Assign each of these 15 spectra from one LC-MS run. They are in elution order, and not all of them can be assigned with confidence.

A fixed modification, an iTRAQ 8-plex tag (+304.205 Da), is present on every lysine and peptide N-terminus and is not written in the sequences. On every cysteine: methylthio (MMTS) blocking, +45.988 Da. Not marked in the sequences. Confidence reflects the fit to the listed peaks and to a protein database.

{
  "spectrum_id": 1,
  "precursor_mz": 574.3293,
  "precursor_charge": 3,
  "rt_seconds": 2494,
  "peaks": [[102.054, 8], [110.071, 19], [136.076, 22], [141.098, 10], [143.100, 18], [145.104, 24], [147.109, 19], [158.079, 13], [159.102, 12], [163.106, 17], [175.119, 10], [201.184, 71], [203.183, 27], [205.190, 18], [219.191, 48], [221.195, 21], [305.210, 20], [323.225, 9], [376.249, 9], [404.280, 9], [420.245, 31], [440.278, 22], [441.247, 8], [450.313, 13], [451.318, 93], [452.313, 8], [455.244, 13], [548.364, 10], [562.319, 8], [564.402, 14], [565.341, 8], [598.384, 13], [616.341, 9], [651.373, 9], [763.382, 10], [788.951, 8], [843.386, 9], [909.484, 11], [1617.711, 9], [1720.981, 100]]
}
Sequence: DRGFELTFK 99%
Calculated mass: 1719.9769 Da | Organism: Homo sapiens
Peaks accounted for:
* 420.25 = b1
* 451.32 = y1
* 455.24 = b5^2
* 598.38 = y2
* 616.34 = b3-17
* 651.37 = y8^2
* 909.48 = b5
* 1720.98 = prec

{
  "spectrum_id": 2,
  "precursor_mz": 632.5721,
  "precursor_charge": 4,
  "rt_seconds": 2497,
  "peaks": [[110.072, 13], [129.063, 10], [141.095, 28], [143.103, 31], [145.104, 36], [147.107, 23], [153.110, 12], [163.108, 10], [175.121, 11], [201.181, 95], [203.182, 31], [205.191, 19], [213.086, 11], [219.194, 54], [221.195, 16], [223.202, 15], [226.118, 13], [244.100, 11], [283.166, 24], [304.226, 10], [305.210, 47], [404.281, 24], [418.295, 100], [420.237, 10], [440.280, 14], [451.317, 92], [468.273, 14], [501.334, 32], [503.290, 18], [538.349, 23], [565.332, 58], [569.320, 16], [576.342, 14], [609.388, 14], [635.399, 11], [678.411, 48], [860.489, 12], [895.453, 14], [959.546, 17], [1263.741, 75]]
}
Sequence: IM[Oxidation]LFTNEDNPHGNDSAK 90%
Calculated mass: 2526.2634 Da | Organism: Homo sapiens
Peaks accounted for:
* 110.07 = imm. H
* 305.21 = tag ion
* 418.30 = b1
* 451.32 = y1
* 501.33 = b2-64
* 565.33 = b2
* 609.39 = y3
* 678.41 = b3

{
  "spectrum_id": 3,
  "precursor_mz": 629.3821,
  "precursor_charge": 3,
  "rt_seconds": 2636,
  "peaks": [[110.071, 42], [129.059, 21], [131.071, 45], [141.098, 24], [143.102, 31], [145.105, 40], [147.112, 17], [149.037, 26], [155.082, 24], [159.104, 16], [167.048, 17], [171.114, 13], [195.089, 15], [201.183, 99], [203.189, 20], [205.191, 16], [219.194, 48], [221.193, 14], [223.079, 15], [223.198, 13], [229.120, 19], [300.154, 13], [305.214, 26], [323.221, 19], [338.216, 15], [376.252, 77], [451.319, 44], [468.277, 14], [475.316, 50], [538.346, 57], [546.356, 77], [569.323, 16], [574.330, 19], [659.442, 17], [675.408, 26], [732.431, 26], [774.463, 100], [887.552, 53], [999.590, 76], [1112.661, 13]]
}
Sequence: AVAIDLPGLGHSK 99%
Calculated mass: 1885.1247 Da | Organism: Homo sapiens
Peaks accounted for:
* 110.07 = imm. H
* 155.08 = internal PG
* 171.11 = internal VA
* 195.09 = internal GH
* 229.12 = internal ID
* 300.15 = internal AID
* 305.21 = tag ion
* 376.25 = b1
* 451.32 = y1
* 475.32 = b2
* 538.35 = y2
* 546.36 = b3
* 659.44 = b4
* 675.41 = y3
* 732.43 = y4
* 774.46 = b5
* 887.55 = b6
* 999.59 = y7
* 1112.66 = y8

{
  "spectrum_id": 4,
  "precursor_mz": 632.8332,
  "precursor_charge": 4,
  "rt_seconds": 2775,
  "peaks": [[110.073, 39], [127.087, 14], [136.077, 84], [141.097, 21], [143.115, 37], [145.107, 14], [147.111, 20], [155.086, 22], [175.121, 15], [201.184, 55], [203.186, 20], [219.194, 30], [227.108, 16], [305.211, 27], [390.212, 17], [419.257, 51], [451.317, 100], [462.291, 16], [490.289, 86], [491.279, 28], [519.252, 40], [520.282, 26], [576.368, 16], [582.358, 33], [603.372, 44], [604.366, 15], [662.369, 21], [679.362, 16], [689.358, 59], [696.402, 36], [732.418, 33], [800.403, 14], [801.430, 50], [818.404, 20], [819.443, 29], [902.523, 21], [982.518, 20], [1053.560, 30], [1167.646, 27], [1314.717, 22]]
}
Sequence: EGILGQHQFLEGPEGIENTR 99%
Calculated mass: 2527.2974 Da | Organism: Homo sapiens
Peaks accounted for:
* 110.07 = imm. H
* 175.12 = y1
* 390.21 = y3
* 491.28 = b2
* 519.25 = y4
* 576.37 = a3
* 604.37 = b3
* 689.36 = y6
* 800.40 = y7-18
* 818.40 = y7
* 902.52 = b6
* 1167.65 = b8
* 1314.72 = b9

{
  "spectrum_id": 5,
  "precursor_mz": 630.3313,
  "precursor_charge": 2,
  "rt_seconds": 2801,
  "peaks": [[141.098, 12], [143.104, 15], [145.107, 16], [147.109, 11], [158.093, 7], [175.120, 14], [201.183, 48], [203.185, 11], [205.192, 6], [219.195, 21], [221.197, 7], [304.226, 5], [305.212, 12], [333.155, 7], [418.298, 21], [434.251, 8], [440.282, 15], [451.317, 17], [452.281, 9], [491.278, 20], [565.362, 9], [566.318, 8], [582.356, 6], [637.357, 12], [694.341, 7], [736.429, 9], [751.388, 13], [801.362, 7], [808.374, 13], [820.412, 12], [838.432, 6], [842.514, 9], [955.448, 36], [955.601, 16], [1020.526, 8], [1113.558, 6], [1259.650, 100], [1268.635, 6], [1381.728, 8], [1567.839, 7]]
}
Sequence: FNAVLCSR 75% / FNAVCLSR 10%
Peaks accounted for under the best match:
* 158.09 = y1-17
* 175.12 = y1
* 305.21 = tag ion
* 452.28 = b1
* 566.32 = b2
* 637.36 = b3
* 694.34 = y6
* 736.43 = b4
* 808.37 = y7
* 1259.65 = prec

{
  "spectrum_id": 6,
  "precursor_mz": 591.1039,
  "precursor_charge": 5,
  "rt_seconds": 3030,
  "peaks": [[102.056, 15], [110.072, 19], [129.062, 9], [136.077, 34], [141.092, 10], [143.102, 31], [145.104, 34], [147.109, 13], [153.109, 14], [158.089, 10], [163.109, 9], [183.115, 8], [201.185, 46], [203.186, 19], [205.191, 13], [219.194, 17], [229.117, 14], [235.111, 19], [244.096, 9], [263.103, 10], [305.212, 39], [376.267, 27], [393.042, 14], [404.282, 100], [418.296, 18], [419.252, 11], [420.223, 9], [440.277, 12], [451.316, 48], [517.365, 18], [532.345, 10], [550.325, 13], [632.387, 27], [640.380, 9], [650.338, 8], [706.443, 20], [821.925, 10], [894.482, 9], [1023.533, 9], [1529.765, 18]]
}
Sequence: VIDFDENTALDDAEEESFRK 90%
Calculated mass: 2950.4657 Da | Organism: Homo sapiens
Peaks accounted for:
* 102.06 = imm. E
* 305.21 = tag ion
* 404.28 = b1
* 451.32 = y1
* 517.37 = b2
* 632.39 = b3
* 650.34 = y8^2
* 821.93 = y11^2
* 894.48 = b5
* 1023.53 = b6
* 1529.77 = y10

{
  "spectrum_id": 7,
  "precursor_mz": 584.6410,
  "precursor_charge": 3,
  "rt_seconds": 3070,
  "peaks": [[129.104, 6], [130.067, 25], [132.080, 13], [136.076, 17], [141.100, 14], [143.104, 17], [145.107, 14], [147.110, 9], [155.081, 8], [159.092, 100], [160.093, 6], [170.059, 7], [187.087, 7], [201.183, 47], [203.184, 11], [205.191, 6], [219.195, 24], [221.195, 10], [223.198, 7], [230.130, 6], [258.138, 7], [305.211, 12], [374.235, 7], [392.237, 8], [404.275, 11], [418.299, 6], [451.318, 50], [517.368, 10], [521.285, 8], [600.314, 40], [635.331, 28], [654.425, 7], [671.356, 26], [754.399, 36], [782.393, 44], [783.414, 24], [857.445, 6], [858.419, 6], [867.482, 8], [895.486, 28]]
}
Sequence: SEGGFIWACK 99%
Calculated mass: 1750.8996 Da | Organism: Homo sapiens
Peaks accounted for:
* 159.09 = imm. W
* 305.21 = tag ion
* 451.32 = y1
* 521.29 = b2
* 600.31 = y2
* 635.33 = b4
* 671.36 = y3
* 754.40 = a5
* 782.39 = b5
* 857.45 = y4
* 867.48 = a6
* 895.49 = b6

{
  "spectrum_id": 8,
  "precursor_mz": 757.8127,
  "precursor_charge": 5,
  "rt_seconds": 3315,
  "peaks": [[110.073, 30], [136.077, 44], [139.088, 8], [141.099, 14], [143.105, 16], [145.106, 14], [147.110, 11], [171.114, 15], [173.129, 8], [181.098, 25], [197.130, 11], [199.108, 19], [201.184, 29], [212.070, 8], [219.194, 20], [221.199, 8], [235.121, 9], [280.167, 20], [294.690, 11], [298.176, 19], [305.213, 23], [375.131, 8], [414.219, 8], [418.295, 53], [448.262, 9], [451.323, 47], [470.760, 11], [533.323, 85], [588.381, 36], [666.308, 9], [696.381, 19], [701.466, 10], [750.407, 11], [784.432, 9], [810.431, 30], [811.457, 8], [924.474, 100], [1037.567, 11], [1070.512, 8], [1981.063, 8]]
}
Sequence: LDYNNIPTVVFSHPPIGTVGLTEDEAIHK 90%
Calculated mass: 3784.0297 Da | Organism: Homo sapiens
Peaks accounted for:
* 110.07 = imm. H
* 136.08 = imm. Y
* 171.11 = internal IG
* 181.10 = internal PT-18
* 199.11 = internal PT
* 235.12 = internal HP
* 280.17 = internal PTV-18
* 294.69 = y2^2
* 298.18 = internal PTV
* 305.21 = tag ion
* 418.30 = b1
* 451.32 = y1
* 533.32 = b2
* 588.38 = y2
* 696.38 = b3
* 701.47 = y3
* 810.43 = b4
* 924.47 = b5
* 1037.57 = b6
* 1981.06 = y16

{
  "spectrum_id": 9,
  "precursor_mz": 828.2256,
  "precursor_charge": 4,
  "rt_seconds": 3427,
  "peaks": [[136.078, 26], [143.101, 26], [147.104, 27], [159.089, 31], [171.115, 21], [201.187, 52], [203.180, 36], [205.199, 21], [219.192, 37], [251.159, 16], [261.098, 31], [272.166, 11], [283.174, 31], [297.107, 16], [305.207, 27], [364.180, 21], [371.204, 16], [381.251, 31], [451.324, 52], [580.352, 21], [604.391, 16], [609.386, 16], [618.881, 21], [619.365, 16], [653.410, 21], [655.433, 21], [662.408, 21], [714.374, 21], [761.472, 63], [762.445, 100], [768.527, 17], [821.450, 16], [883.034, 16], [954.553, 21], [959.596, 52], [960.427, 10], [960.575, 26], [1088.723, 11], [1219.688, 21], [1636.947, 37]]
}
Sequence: GLQVRPAPLSAELQAALAMEPTPGGVK 90%
Calculated mass: 3308.8740 Da | Organism: Homo sapiens
Peaks accounted for:
* 381.25 = y5^2
* 451.32 = y1
* 618.88 = b9^2
* 653.41 = b10-18^2
* 662.41 = b10^2
* 761.47 = y5
* 762.45 = b12^2
* 883.03 = b14^2
* 959.60 = y7
* 1219.69 = y9
* 1636.95 = b13

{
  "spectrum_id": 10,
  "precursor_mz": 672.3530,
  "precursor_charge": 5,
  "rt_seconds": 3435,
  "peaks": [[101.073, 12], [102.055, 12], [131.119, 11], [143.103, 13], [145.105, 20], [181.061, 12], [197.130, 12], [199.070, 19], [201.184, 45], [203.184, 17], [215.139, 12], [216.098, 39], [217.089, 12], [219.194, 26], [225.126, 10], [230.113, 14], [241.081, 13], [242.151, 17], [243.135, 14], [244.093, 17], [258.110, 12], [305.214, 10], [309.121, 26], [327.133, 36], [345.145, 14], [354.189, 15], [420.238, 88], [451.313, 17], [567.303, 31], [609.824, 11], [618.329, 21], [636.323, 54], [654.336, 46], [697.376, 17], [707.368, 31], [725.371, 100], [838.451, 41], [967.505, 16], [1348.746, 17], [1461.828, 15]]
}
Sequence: DFSALESQLQDTQELLQEENRQK 90%
Calculated mass: 3356.7310 Da | Organism: Homo sapiens
Peaks accounted for:
* 102.06 = imm. E
* 216.10 = internal SQ
* 230.11 = internal TQ
* 244.09 = internal QD
* 420.24 = b1
* 451.31 = y1
* 567.30 = b2
* 609.82 = y7-17^2
* 618.33 = y7^2
* 636.32 = b3-18
* 654.34 = b3
* 697.38 = a4
* 707.37 = b4-18
* 725.37 = b4
* 838.45 = b5
* 967.51 = b6
* 1348.75 = y8
* 1461.83 = y9

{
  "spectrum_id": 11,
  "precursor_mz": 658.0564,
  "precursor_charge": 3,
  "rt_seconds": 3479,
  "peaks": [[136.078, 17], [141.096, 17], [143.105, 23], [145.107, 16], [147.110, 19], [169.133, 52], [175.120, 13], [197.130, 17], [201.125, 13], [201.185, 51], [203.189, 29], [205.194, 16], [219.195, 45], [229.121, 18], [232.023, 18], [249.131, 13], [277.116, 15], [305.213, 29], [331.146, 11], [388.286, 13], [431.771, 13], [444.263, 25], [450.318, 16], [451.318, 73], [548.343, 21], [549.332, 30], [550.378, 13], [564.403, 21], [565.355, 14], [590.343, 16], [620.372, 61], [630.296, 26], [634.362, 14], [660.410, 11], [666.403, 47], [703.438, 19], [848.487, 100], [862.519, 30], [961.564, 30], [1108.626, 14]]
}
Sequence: SEISQVFEIALK 90%
Calculated mass: 1971.1502 Da | Organism: Homo sapiens
Peaks accounted for:
* 305.21 = tag ion
* 451.32 = y1
* 564.40 = y2
* 634.36 = b3

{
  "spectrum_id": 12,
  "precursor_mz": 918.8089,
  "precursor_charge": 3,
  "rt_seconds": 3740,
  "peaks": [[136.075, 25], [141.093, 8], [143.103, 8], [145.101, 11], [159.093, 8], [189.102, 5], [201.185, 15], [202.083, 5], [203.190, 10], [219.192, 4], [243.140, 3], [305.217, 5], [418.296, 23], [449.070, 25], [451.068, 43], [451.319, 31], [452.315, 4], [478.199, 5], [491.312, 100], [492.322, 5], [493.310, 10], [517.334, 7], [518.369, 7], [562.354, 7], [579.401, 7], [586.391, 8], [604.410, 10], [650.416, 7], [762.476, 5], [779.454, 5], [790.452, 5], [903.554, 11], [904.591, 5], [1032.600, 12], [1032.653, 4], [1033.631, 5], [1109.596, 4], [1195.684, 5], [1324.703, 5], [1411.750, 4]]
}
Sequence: IVSWLEYESSFSNEEAQK 99%
Calculated mass: 2753.4009 Da | Organism: Homo sapiens
Peaks accounted for:
* 136.08 = imm. Y
* 159.09 = imm. W
* 418.30 = b1
* 451.32 = y1
* 562.35 = y2-17
* 586.39 = b3-18
* 650.42 = y3
* 779.45 = y4
* 903.55 = b5
* 1032.60 = b6
* 1109.60 = y7
* 1195.68 = b7
* 1324.70 = b8
* 1411.75 = b9

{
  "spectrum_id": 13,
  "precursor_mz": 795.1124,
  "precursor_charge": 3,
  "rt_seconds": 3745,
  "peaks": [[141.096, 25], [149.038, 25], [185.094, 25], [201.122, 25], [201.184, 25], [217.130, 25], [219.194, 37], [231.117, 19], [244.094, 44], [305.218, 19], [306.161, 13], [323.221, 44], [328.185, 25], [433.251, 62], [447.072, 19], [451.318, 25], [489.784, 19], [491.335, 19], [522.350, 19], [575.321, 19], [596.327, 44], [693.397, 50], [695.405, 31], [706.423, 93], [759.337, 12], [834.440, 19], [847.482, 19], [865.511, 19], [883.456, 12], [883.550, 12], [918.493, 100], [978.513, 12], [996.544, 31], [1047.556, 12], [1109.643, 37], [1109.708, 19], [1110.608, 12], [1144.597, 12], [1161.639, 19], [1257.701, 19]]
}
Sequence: QYVTSLLLNEPDGTFLLR 90%
Calculated mass: 2382.3102 Da | Organism: Homo sapiens
Peaks accounted for:
* 596.33 = b2
* 695.41 = b3
* 706.42 = y6
* 918.49 = y8
* 1047.56 = y9
* 1109.64 = b7

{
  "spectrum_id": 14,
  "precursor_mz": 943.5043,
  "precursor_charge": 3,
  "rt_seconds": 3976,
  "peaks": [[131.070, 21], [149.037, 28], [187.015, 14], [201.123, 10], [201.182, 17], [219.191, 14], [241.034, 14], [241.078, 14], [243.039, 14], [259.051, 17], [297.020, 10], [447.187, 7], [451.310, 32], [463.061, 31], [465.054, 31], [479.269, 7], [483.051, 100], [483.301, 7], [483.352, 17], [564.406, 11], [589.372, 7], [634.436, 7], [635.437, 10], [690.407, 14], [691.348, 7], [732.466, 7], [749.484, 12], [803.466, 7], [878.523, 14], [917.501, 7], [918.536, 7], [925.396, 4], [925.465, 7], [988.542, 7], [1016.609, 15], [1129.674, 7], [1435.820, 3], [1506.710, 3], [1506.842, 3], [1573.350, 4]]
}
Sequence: GAGVTLNVLEM[Oxidation]TSEDLENALK 99%
Calculated mass: 2827.5098 Da
Peaks accounted for:
* 451.31 = y1
* 564.41 = y2
* 589.37 = b4
* 635.44 = y3
* 690.41 = b5
* 732.47 = y4-17
* 749.48 = y4
* 878.52 = y5
* 1016.61 = b8
* 1129.67 = b9
* 1506.84 = b12

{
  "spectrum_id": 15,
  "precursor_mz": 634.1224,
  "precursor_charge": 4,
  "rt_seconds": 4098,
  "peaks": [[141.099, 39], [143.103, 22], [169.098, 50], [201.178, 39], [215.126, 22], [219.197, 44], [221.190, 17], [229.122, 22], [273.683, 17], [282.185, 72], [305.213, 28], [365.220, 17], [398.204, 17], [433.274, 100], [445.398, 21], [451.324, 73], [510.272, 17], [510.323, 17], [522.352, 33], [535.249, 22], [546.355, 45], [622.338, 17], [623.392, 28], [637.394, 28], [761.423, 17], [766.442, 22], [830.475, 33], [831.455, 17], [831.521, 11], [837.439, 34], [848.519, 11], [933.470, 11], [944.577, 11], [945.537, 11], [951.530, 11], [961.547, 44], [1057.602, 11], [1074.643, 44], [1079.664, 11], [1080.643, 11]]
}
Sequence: QLSQSLLPAIVELAEDAK 90%
Calculated mass: 2532.4624 Da
Peaks accounted for:
* 305.21 = tag ion
* 433.27 = b1
* 451.32 = y1
* 522.35 = y2
* 546.36 = b2
* 637.39 = y3
* 830.48 = b5-18
* 831.46 = b5-17
* 961.55 = b6
* 1057.60 = b7-17
* 1074.64 = b7

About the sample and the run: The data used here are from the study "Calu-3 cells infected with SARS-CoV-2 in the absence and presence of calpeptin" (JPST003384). Sample organism: Homo sapiens. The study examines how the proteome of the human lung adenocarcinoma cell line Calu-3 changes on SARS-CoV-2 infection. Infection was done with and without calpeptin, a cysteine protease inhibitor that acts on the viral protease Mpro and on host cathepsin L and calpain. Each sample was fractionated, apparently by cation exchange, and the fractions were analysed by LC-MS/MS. The sample: strain: Calu-3; material: cells. Protease for the digest: trypsin. Run on TripleTOF 5600.